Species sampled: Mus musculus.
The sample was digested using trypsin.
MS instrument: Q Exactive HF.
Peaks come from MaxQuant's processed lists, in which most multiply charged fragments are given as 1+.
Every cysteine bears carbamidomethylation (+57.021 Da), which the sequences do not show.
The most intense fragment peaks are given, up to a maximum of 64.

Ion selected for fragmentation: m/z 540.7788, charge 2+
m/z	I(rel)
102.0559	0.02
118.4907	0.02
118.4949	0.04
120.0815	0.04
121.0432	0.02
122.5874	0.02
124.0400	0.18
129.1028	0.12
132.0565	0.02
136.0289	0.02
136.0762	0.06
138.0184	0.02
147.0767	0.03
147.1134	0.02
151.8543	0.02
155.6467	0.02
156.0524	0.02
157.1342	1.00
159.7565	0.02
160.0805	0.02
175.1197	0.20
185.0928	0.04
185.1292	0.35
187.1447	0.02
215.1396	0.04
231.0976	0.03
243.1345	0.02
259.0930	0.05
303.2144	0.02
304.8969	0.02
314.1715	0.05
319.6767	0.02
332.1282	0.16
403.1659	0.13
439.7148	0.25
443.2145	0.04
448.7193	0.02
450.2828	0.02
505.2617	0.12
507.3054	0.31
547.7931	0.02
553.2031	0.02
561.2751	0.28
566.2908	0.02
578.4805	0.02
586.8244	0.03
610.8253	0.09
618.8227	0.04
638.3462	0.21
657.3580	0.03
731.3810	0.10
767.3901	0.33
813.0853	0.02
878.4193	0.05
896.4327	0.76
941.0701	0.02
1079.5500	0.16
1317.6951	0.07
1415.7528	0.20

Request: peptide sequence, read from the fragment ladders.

The precursor m/z of 540.7788 at charge 2+ translates to a neutral mass of 1079.543 Da.

y series (read from the C-terminus; start 19.018, water plus a proton):
y1 175.1197: +156.1019 = R
y2 303.2144: +128.0947 = K
y3 450.2828: +147.0684 = F
y4 507.3054: +57.0226 = G
y5 638.3462: +131.0408 = M
y6 767.3901: +129.0439 = E
y7 896.4327: +129.0426 = E
Final y -> MH+: 184.12 = a gap, perhaps A + L/I

b series (read from the N-terminus; start 1.007, a proton):
b2 185.1292: +184.1219 = a gap, perhaps A + L/I
b3 314.1715: +129.0423 = E
b4 443.2145: +129.0430 = E

Partial sequence: (184.1219 Da)EEMGFKR.

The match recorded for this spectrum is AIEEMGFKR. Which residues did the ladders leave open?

AI weighs 184.121, for the gap of 184.1219.
Whole peptide: calculated 1079.543 Da, measured 1079.543.

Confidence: 0.99
Peak assignments: immonium E = 102.0559; immonium F = 120.0815; a2+ = 157.1342; y1+ = 175.1197; b2+ = 185.1292; int(IE-CO) = 215.1396; int(EE-CO) = 231.0976; int(IE) = 243.1345; int(EE) = 259.0930; y2+ = 303.2144; b3+ = 314.1715; y5++ = 319.6767; y7-H2O++ = 439.7148; b4+ = 443.2145; y7++ = 448.7193; y3+ = 450.2828; y8++ = 505.2617; y4+ = 507.3054; y5+ = 638.3462; y6+ = 767.3901; y7-H2O+ = 878.4193; y7+ = 896.4327